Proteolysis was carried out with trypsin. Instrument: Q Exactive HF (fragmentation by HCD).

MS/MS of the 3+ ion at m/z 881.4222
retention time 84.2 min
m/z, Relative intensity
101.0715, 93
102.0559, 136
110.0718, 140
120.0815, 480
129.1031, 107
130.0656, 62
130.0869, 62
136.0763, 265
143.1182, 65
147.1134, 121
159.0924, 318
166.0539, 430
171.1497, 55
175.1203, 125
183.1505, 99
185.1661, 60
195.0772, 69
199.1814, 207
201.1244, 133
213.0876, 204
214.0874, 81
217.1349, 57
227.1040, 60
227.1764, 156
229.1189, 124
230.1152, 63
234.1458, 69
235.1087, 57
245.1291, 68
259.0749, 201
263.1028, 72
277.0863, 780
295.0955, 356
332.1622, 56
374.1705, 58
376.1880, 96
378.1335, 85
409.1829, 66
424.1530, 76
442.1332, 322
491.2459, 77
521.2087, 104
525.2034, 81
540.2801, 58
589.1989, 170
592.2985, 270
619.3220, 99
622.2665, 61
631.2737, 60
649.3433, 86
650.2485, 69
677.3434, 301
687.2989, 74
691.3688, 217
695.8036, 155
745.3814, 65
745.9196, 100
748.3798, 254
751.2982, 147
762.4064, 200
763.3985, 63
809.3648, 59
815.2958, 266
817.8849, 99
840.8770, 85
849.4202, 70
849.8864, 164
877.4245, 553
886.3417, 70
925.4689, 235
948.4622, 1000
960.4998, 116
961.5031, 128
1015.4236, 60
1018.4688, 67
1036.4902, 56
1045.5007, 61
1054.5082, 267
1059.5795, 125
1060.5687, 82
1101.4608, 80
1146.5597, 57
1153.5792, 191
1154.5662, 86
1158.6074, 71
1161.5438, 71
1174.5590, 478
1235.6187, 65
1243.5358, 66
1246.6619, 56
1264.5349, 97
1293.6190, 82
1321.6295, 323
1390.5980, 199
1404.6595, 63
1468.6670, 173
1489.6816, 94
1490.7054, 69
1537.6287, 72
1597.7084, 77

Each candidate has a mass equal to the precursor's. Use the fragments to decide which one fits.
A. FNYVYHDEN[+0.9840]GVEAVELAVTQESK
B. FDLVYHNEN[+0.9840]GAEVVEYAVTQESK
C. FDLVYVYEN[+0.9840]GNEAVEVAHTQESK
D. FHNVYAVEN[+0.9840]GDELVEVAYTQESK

Candidate B, FDLVYHNEN[+0.9840]GAEVVEYAVTQESK. Matched fragment ions of the b and y series: 6 for A, 17 for B, 6 for C and 8 for D.

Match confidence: very likely
Marked peaks:
877.4245,y16++
120.0815,imm(F)
1321.6295,precursor++
592.2985,y5
1054.5082,y9
136.0763,imm(Y)
925.4689,y8
691.3688,y6
762.4064,y7
1390.5980,b12
1153.5792,y10
695.8036,b12++
110.0718,imm(H)
102.0559,imm(E)
147.1134,y1
129.1031,y1-H2O
376.1880,b3
1489.6816,b13
101.0715,imm(Q)
491.2459,y4
687.2989,b12-NH3++
263.1028,b2
234.1458,y2
1018.4688,b8
1243.5358,b11-H2O
1235.6187,y11-NH3
745.3814,y7-NH3
130.0869,y1-NH3
622.2665,b11-H2O++
631.2737,b11++
235.1087,a2
1036.4902,y9-H2O